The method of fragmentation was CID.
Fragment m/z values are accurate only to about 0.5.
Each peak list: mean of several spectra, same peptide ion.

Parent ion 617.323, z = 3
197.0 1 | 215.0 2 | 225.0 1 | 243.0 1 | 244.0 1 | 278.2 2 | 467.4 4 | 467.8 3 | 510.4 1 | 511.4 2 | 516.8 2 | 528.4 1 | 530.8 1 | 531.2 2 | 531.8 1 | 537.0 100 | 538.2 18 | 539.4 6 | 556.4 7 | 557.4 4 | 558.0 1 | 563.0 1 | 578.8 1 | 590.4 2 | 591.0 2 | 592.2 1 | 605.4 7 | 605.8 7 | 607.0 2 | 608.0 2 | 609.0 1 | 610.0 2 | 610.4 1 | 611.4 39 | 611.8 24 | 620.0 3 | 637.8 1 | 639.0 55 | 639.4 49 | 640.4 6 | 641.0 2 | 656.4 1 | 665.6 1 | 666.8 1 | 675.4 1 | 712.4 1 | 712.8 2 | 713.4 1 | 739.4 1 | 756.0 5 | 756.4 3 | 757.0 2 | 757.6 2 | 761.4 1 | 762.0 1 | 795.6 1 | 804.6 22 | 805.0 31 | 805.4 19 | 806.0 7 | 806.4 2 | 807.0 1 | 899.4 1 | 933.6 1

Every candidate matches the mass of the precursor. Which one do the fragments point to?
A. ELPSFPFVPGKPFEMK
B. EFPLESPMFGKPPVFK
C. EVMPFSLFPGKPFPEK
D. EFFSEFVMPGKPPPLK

Answer: A

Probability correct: 99%
Annotation: 639.0 -> y11++, 611.4 -> precursor-H2O+++, 804.6 -> y14++, 556.4 -> b5-H2O+, 756.0 -> y13++, 467.4 -> y8++